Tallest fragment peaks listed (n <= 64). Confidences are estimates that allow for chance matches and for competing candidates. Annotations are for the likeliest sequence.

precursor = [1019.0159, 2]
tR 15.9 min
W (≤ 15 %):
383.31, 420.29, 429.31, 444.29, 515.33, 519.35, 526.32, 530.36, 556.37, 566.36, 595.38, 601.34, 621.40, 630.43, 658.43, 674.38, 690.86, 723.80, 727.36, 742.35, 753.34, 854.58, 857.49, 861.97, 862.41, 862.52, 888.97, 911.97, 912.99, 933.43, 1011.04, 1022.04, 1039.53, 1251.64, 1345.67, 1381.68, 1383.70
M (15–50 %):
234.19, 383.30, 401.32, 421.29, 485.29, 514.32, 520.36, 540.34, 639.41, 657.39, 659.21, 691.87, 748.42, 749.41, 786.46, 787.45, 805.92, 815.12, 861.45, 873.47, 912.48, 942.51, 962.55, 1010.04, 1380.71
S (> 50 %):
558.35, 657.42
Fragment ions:
y2: 234.19
y3: 420.29
y4: 519.35
y6: 748.42
y7: 861.45
y8: 962.55
y11: 1251.64
y12: 1380.71
y12^2: 690.86
y16^2: 911.97
b4: 429.31
b5: 558.35
b6: 657.42
b7: 786.46
b8: 873.47
b5-H2O: 540.34
b6-H2O: 639.41
b9-H2O: 942.51
a4: 401.32
a5: 530.36
parent-H2O^2: 1010.04
b6 M+1: 658.43
b7 M+1: 787.45
y12 M+1: 1381.68
Proposed peptides:
- TITLEVESSDTIDNVK(cm)SK - 75%
- none of these - 25%
Precursor neutral mass: 2036.017 Da

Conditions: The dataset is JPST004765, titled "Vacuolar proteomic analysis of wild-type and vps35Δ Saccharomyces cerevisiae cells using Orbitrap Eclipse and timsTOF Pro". Origin (species): Saccharomyces cerevisiae. Peptides were produced with trypsin as the protease. Fragment masses are of low resolution, good to about 0.5 m/z.